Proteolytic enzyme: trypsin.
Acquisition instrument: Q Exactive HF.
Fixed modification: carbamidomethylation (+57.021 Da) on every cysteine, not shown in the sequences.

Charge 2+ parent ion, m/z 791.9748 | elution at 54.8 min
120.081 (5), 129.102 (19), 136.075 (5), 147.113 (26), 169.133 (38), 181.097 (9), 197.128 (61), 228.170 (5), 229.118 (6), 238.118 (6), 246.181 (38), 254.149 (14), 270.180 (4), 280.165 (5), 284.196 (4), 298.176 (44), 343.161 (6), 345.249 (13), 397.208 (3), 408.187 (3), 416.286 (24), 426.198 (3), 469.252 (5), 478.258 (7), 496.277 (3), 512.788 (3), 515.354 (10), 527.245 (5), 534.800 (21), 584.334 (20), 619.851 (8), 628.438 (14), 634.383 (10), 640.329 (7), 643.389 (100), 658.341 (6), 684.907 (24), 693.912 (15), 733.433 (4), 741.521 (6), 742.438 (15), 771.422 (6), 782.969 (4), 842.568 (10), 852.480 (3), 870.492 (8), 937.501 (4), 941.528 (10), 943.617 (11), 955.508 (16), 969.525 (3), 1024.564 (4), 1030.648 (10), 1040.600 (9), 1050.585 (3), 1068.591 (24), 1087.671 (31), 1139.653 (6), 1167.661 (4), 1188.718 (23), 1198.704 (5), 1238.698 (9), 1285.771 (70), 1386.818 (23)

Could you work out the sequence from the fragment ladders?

At charge 2+, a precursor m/z of 791.9748 gives a neutral mass of 1581.935 Da.

For the y series, read from the C-terminus and start from water plus a proton (19.018):
y1 147.113: +128.095 = K
y2 246.181: +99.068 = V
y3 345.249: +99.068 = V
y4 416.286: +71.037 = A
y5 515.354: +99.068 = V
y6 628.438: +113.084 = L/I
y7 741.521: +113.083 = L/I
y8 842.568: +101.047 = T
y9 943.617: +101.049 = T
y10 1030.648: +87.031 = S
y11 1087.671: +57.023 = G
y12 1188.718: +101.047 = T
y13 1285.771: +97.053 = P
y14 1386.818: +101.047 = T
Spacing between the final y ion and MH+: 196.12 = a gap that may be P + V (this step gives no order)

The b ions, taken from the N-terminus, build up from a proton (1.007):
b2 197.128: +196.121 = a gap that may be P + V (this step gives no order)
b3 298.176: +101.048 = T
b5 496.277: +198.101 = a gap that may be P + T (this step gives no order)
b7 640.329: +144.052 = a gap that may be G + S (this step gives no order)
b? 955.508: +315.179 = residues left unassigned
b? 1068.591: +113.083 = L/I
b? 1167.661: +99.070 = V
b? 1238.698: +71.037 = A
Step from the last b ion to MH+ less water: 326.23 = residues left unassigned

So far the sequence reads <gap 196.121>TPTGSTTLLVAVVK, with masses in place of the unread parts. Each L may be isoleucine.

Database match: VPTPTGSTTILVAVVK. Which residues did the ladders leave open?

196.121 = VP (calculated 196.121)
The peptide's calculated mass is 1581.934 Da.

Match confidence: confident
Fragment assignments:
147.113  y1
246.181  y2
345.249  y3
416.286  y4
515.354  y5
628.438  y6
741.521  y7
842.568  y8
943.617  y9
1030.648  y10
1087.671  y11
1188.718  y12
1285.771  y13
643.389  y13^2
1386.818  y14
693.912  y14^2
742.438  y15^2
197.128  b2
298.176  b3
496.277  b5
640.329  b7
955.508  b10
1068.591  b11
1167.661  b12
1238.698  b13
129.102  y1-H2O
228.170  y2-H2O
634.383  y13-H2O^2
684.907  y14-H2O^2
733.433  y15-H2O^2
280.165  b3-H2O
937.501  b10-H2O
1050.585  b11-H2O
169.133  a2
270.180  a3
1040.600  a11
782.969  parent-H2O^2
284.196  internal-LVA
343.161  internal-PTGS
397.208  internal-PTPT